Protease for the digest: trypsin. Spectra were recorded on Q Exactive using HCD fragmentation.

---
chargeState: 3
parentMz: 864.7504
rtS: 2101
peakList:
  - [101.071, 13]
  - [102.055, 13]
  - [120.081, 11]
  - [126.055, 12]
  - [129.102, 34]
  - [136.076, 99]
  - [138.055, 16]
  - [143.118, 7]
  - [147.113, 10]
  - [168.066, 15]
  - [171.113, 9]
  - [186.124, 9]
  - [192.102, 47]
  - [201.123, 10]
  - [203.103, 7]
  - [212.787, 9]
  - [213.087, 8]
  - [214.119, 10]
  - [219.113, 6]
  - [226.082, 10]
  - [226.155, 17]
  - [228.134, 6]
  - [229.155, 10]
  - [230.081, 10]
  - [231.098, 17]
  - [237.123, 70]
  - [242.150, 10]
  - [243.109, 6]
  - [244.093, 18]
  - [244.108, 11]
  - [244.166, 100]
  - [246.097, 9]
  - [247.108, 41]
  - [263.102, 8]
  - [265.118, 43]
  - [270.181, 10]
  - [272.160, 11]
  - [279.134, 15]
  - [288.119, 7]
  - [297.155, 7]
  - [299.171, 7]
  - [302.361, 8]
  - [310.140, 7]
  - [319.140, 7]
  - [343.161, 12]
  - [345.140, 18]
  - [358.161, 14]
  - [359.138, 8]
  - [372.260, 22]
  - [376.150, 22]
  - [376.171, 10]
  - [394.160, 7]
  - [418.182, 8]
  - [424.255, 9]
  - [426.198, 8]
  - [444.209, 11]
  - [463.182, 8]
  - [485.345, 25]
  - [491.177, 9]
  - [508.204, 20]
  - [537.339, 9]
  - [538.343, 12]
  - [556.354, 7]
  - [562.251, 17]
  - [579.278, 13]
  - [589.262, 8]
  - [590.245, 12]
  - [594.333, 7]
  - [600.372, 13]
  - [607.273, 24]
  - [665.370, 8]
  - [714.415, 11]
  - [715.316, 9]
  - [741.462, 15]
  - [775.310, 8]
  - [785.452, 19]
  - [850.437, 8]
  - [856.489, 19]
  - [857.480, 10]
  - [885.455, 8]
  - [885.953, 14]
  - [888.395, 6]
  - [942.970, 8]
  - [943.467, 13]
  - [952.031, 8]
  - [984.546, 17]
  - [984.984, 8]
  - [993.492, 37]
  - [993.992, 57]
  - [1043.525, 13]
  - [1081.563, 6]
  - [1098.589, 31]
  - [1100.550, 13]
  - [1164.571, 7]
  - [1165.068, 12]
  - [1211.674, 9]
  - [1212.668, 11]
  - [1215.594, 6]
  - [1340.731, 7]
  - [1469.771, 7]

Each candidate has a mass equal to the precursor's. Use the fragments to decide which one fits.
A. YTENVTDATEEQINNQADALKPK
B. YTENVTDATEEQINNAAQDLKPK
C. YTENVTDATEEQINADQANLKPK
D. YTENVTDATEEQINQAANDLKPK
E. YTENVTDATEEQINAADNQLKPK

Answer: D, YTENVTDATEEQINQAANDLKPK.

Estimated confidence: 0.99
Annotation: imm Q 101.07, imm E 102.06, y1-H2O 129.10, imm Y 136.08, y1 147.11, int(NV-CO) 186.12, int(VT) 201.12, int(TE-CO) 203.10, int(TE-H2O) 213.09, int(NV) 214.12, int(EN-H2O) 226.08, y2-H2O 226.16, int(IN) 228.13, int(TE) 231.10, a2 237.12, int(QI) 242.15, int(NQ) 243.11, int(EN) 244.09, y2 244.17, b2-H2O 247.11, b2 265.12, int(TDA) 288.12, int(ENV) 343.16, int(TEN) 345.14, y3 372.26, b3-H2O 376.15, b3 394.16, int(TENV) 444.21, y4 485.35, b4-NH3 491.18, b4 508.20, a5 579.28, b5-H2O 589.26, b5-NH3 590.25, y5 600.37, b5 607.27, y6 714.42, y7 785.45, y8 856.49, y16 2+ 885.46, y16 2+ isotope 885.95, y17 2+ 942.97, y17 2+ isotope 943.47, y9 984.55, y18-NH3 2+ 984.98, y18 2+ 993.49, y18 2+ isotope 993.99, y10-NH3 1081.56, y10 1098.59, y21 2+ 1164.57, y21 2+ isotope 1165.07, y11 1211.67, y11 isotope 1212.67